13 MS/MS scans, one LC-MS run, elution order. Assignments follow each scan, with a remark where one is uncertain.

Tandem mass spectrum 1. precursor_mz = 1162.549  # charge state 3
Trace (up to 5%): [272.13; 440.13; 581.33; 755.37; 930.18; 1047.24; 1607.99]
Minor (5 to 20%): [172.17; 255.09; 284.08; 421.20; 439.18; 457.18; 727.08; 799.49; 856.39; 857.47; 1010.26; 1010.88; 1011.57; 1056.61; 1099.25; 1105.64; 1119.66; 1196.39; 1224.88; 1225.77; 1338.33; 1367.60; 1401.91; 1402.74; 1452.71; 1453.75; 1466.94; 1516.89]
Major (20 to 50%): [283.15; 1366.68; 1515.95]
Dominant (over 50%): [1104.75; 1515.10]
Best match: SSPGQPEAGPEGAQERPSQ(+0.98)AAPAVEAEGPGSSQAPR
P(correct): 40%
Alternative assignments: SSPGQPEAGPEGAQ(+0.98)ERPSQAAPAVEAEGPGSSQAPR (prob. 35%); SSPGQPEAGPEGAQERPSQAAPAVEAEGPGSSQAPR selected as M+1 (prob. 5%)
Neutral mass: 3484.625 Da
Fragment ions for the first candidate: 172.17 -> y(3)++ | 439.18 -> b(5)-H2O | 457.18 -> b(5) | 727.08 -> y(15)++ | 799.49 -> y(8) | 856.39 -> y(9) | 857.47 -> y(9) isotope | 1010.88 -> y(31)+++ | 1056.61 -> y(11) | 1104.75 -> y(34)+++ | 1338.33 -> y(27)++ | 1366.68 -> y(28)++ | 1401.91 -> y(29)++ | 1452.71 -> y(15) | 1453.75 -> y(15) isotope | 1466.94 -> y(30)++ | 1515.10 -> y(31)++

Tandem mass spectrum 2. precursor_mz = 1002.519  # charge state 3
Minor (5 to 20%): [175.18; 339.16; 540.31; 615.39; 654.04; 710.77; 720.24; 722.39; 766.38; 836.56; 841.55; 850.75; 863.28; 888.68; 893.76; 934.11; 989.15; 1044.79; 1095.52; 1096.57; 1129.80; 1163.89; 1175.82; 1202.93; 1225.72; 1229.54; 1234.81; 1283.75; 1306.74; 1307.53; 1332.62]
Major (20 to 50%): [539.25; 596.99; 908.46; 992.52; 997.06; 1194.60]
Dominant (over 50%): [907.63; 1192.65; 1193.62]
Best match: VSAGR(+28.03)GSISSGLEFVSHNPPSEAATPPVAR
P(correct): 30%
Alternative assignments: none close
Neutral mass: 3004.535 Da
Fragment ions: 175.18 -> y(1) | 539.25 -> y(5) | 540.31 -> y(5) isotope | 596.99 -> y(12)++ | 615.39 -> b(13)++ or a(7) | 654.04 -> y(13)++ | 766.38 -> y(15)++ | 836.56 -> y(25)+++ | 841.55 -> b(17)-H2O++ | 850.75 -> b(17)++ | 907.63 -> b(18)++ | 1095.52 -> y(11) | 1096.57 -> y(11) isotope | 1192.65 -> y(12) | 1193.62 -> y(12) isotope | 1229.54 -> b(13) | 1306.74 -> y(13)

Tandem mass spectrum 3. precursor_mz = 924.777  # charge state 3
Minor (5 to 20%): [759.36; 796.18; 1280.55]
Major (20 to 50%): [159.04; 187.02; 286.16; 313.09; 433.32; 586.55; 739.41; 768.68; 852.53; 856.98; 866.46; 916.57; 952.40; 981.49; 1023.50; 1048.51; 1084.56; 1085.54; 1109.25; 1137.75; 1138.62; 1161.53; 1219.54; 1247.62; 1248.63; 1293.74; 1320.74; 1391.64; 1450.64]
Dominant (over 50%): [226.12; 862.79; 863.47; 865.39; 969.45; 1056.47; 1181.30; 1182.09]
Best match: SVPQSGPTVR(+14.02)PQEDAWASPGAYGMGGR
P(correct): 30%
Alternative assignments: none close
Neutral mass: 2771.309 Da
Fragment ions: 159.04 -> imm. W | 187.02 -> b(2) | 433.32 -> y(9)++ | 856.98 -> y(25)-H2O+++ | 862.79 -> y(25)+++ | 865.39 -> y(9) | 866.46 -> y(9) isotope | 952.40 -> y(10) | 1023.50 -> y(11) or b(10) | 1109.25 -> y(21)++ | 1137.75 -> y(22)++ | 1181.30 -> y(23)++ | 1248.63 -> b(12) | 1280.55 -> y(13) | 1293.74 -> y(25)++

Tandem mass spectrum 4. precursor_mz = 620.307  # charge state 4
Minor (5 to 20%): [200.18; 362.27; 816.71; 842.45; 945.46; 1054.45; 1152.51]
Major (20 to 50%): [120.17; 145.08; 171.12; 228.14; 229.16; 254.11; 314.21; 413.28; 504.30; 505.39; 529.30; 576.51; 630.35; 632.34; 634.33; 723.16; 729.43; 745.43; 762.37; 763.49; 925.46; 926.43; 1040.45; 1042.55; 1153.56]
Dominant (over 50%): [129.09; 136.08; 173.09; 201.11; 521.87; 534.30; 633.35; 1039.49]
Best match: ATVECVKDQFGFINYEVGDSKK selected as M+1
P(correct): 90%
Alternative assignments: none close
Protein match: Cold shock domain-containing protein E1 (CSDE1, O75534)
Neutral mass: 2477.199 Da (M+1 peak)
Fragment ions: 120.17 -> imm. F | 129.09 -> y(1)-H2O | 136.08 -> imm. Y | 145.08 -> a(2) | 173.09 -> b(2) | 201.11 -> b(4)++ | 254.11 -> b(3)-H2O | 362.27 -> y(3) | 504.30 -> b(5) | 534.30 -> y(5) | 633.35 -> y(6) | 634.33 -> y(6) isotope | 745.43 -> y(7)-NH3 | 762.37 -> y(7) | 763.49 -> y(7) isotope | 816.71 -> y(14)++ | 925.46 -> y(8) | 926.43 -> y(8) isotope | 1039.49 -> y(9) | 1040.45 -> y(9) isotope | 1152.51 -> y(10) | 1153.56 -> y(20)++

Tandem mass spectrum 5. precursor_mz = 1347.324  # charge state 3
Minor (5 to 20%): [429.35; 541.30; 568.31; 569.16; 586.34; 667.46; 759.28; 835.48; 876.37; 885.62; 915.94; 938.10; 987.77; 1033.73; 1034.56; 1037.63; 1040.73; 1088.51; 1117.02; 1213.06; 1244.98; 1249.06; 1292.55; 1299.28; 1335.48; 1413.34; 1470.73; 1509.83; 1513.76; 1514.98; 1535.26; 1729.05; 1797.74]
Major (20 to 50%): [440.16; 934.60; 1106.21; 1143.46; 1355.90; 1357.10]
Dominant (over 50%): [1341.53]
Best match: QGTAVEVEAESLDPTVKPVDVGGDEPEEKVVTSENEAGK selected as M+1
P(correct): 85%
Alternative assignments: none close
Mods: none
Protein match: Nuclear autoantigenic sperm protein (NASP, P49321)
Neutral mass: 4038.950 Da (M+1 peak)
Fragment ions: 429.35 -> a(5) | 440.16 -> b(5)-NH3 | 568.31 -> b(6)-H2O | 586.34 -> b(6) | 667.46 -> b(7)-H2O | 759.28 -> y(14)++ | 835.48 -> y(8) | 885.62 -> b(9) | 934.60 -> y(9) | 938.10 -> y(18)++ | 987.77 -> y(19)++ | 1033.73 -> y(10) or b(20)++ | 1143.46 -> y(22)++ | 1355.90 -> y(26)++ | 1413.34 -> y(27)++ | 1509.83 -> b(15)-H2O

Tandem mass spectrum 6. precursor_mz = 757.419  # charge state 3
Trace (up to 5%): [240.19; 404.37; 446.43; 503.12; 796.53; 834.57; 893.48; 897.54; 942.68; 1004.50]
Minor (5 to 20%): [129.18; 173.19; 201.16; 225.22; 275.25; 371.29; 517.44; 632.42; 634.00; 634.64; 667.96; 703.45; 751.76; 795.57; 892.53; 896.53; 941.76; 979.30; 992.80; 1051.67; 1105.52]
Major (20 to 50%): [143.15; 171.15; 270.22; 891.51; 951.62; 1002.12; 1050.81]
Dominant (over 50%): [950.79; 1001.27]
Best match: AGQEPSPKPGTDVIPAAPRKPR selected as M+1
P(correct): 35%
Alternative assignments: none close
Neutral mass: 2269.235 Da (M+1 peak)
Fragment ions: 129.18 -> b(2) | 240.19 -> b(3)-NH3 | 1050.81 -> b(11) | 1051.67 -> b(11) isotope

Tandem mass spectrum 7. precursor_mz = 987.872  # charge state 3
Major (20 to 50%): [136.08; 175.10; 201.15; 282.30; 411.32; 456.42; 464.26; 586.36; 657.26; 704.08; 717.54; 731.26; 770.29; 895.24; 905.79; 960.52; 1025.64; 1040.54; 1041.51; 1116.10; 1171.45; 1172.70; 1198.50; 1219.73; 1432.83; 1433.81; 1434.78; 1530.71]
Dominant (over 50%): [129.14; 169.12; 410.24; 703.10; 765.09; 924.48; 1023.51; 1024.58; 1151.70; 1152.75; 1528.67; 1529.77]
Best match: MPSRPELLVKPALPDGSLVIQASEGPMK selected as M+1
P(correct): 90%
Alternative assignments: none close
Mods: none
Protein match: Apoptosis-stimulating of p53 protein 2 (TP53BP2, Q13625)
Neutral mass: 2960.594 Da (M+1 peak)
Fragment ions: 129.14 -> y(1)-H2O | 201.15 -> a(2) | 765.09 -> y(15)++ | 895.24 -> b(17)++ or b(26)+++ | 905.79 -> y(18)++ | 924.48 -> b(8) | 960.52 -> y(9) | 1023.51 -> b(9) | 1024.58 -> b(9) isotope | 1151.70 -> b(10) | 1152.75 -> b(10) isotope | 1172.70 -> y(11) | 1432.83 -> b(13) | 1433.81 -> b(13) isotope | 1528.67 -> y(15) | 1529.77 -> y(15) isotope

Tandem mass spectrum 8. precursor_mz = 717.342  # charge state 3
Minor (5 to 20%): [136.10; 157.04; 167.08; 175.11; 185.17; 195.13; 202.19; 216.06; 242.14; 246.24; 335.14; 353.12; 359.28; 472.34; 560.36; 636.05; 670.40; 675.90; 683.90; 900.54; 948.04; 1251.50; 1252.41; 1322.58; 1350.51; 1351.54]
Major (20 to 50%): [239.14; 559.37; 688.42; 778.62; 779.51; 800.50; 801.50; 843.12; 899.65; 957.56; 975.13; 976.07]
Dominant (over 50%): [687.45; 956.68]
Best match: SNCM[+15.9949]D[-18.0106]CLDRTNVIQSLLAR
P(correct): 35%
Alternative assignments: none close
Neutral mass: 2149.004 Da
Fragment ions: 157.04 -> y(1)-H2O | 175.11 -> y(1) | 185.17 -> b(2)-NH3 | 202.19 -> b(2) | 246.24 -> y(2) | 359.28 -> y(3) | 472.34 -> y(4) | 559.37 -> y(5) | 560.36 -> y(5) isotope | 636.05 -> y(11)++ | 670.40 -> y(6)-NH3 | 675.90 -> b(12)++ | 687.45 -> y(6) | 688.42 -> y(6) isotope | 800.50 -> y(7) | 899.65 -> y(8) | 900.54 -> y(8) isotope | 975.13 -> y(17)++ | 1251.50 -> b(11) | 1252.41 -> b(11) isotope | 1350.51 -> b(12) | 1351.54 -> b(12) isotope

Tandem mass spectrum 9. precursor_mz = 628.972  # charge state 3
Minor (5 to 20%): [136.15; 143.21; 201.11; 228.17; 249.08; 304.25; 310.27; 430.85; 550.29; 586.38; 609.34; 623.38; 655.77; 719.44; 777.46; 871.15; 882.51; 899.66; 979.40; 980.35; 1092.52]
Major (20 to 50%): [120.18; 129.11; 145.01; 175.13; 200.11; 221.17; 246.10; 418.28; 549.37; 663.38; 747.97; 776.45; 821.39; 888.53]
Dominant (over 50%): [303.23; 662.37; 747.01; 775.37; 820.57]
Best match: SGTFCLAD[-18.0106]TCLLLM[+15.9949]DKR
P(correct): 20%
Alternative assignments: SGTFCLADT[-18.0106]CLLLM[+15.9949]DKR (prob. 10%)
The doubt is over which residue is modified.
Neutral mass: 1883.894 Da
Fragment ions for the first candidate: 120.18 -> imm. F | 145.01 -> b(2) | 175.13 -> y(1) | 228.17 -> b(3)-H2O | 246.10 -> b(3) | 303.23 -> y(2) | 418.28 -> y(3) | 430.85 -> b(9)-H2O++ | 609.34 -> b(6) | 662.37 -> b(7)-H2O | 663.38 -> b(7)-H2O isotope | 747.01 -> y(13)++ | 820.57 -> y(14)++ | 871.15 -> y(15)++ | 899.66 -> y(16)++

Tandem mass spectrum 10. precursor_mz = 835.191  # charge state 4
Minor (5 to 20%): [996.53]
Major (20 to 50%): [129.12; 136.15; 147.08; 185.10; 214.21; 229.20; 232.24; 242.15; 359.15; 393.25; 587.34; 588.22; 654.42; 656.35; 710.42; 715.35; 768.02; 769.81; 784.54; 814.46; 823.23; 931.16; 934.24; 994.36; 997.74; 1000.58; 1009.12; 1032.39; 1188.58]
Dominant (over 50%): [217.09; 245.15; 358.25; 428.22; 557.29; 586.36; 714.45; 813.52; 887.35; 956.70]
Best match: MLLLPSAADGRGTAITHALTSASTLCQVEPVGR selected as M+1
P(correct): 90%
Alternative assignments: none close
Protein match: DnaJ homolog subfamily C member 2 (DNAJC2, Q99543)
Neutral mass: 3336.735 Da (M+1 peak)
Fragment ions: 214.21 -> y(2)-H2O | 217.09 -> a(2) | 232.24 -> y(2) | 245.15 -> b(2) | 358.25 -> b(3) | 359.15 -> b(3) isotope | 428.22 -> y(4) | 557.29 -> y(5) | 656.35 -> y(6) | 784.54 -> y(7) | 887.35 -> y(8) | 996.53 -> b(20)++ | 1000.58 -> y(9) | 1188.58 -> y(11)

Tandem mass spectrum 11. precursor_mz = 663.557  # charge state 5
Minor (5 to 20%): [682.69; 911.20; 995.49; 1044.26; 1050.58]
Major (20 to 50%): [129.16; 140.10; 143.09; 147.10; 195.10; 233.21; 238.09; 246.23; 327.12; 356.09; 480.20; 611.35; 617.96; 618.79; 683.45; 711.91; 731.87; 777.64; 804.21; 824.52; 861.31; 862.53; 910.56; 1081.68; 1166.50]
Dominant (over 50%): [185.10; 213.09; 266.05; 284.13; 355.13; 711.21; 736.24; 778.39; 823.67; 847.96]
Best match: ETAAVIFLHGLGDTGHSWADALSTIRLPHVK selected as M+1
P(correct): 99%
Alternative assignments: none close
Mods: none
Protein match: Acyl-protein thioesterase 2 (LYPLA2, O95372)
Neutral mass: 3312.749 Da (M+1 peak)
Fragment ions: 129.16 -> y(1)-H2O | 147.10 -> y(1) | 213.09 -> b(2)-H2O | 246.23 -> y(2) | 284.13 -> b(3)-H2O | 355.13 -> b(4)-H2O | 356.09 -> b(4)-H2O isotope | 480.20 -> y(4) | 611.35 -> y(16)+++ | 617.96 -> y(11)++ | 711.21 -> y(13)++ | 804.21 -> y(14)++ | 823.67 -> y(23)+++ | 847.96 -> y(15)++ | 861.31 -> y(24)+++ | 910.56 -> y(25)+++ | 995.49 -> y(18)++ | 1050.58 -> y(9) | 1166.50 -> y(22)++ or b(23)-H2O++

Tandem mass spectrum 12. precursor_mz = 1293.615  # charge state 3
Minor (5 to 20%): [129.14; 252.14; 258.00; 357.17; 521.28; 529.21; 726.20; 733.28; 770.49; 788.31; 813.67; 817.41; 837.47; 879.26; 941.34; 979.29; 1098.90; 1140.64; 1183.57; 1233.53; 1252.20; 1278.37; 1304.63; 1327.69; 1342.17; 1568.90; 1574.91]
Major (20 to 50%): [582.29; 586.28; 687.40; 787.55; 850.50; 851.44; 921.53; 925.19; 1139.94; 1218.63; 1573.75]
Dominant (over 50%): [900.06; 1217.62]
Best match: TSQFGVGSFQTPSSFSSM(+15.99)SLPGAPTASPGAAAYPSLTNR selected as M+1
P(correct): 90%
Alternative assignments: none close
Mods: oxidation on M18
Protein match: Aryl hydrocarbon receptor nuclear translocator (ARNT, P27540)
Neutral mass: 3877.823 Da (M+1 peak)
Fragment ions: 252.14 -> y(4)++ | 521.28 -> b(5) | 687.40 -> y(6) | 787.55 -> y(16)++ | 850.50 -> y(7) | 900.06 -> y(19)++ | 921.53 -> y(8) | 1140.64 -> b(11) | 1217.62 -> y(12) | 1218.63 -> y(12) isotope | 1252.20 -> b(25)++ | 1304.63 -> y(13) | 1573.75 -> y(16) | 1574.91 -> y(16) isotope

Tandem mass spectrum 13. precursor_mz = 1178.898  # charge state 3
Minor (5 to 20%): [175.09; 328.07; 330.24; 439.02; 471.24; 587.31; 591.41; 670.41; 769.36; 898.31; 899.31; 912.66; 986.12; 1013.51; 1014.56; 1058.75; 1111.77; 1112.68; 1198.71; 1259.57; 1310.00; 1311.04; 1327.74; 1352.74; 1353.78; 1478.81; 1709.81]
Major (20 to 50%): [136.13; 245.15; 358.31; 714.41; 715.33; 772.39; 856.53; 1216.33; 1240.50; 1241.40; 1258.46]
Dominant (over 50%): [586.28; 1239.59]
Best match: SDGREVQLEEDPDLQLPFLLPEDGYSCDVVR selected as M+1
P(correct): 90%
Alternative assignments: none close
Protein match: Afadin (AFDN, P55196)
Neutral mass: 3533.672 Da (M+1 peak)
Fragment ions: 136.13 -> imm. Y | 175.09 -> y(1) or a(2) | 471.24 -> y(4)-NH3 | 591.41 -> y(5) | 772.39 -> b(7) | 856.53 -> b(15)++ | 898.31 -> y(8) | 899.31 -> y(8) isotope | 1013.51 -> y(9) | 1014.56 -> b(9) | 1239.59 -> y(11) | 1240.50 -> y(11) isotope | 1258.46 -> b(11) | 1259.57 -> b(11) isotope | 1327.74 -> a(12) | 1352.74 -> y(12) | 1353.78 -> y(12) isotope | 1709.81 -> y(15)

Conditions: Sample from Homo sapiens. Recorded for this sample: strain: HEK; material: cell lysate; extract: GFP-Trap immunoprecipitation, on-bead trypsin/LysC digest; time: 2 days after transfection. The enzyme used for digestion was trypsin. Instrument: Orbitrap Fusion (fragmentation by HCD). Fragment m/z values are accurate only to about 0.5.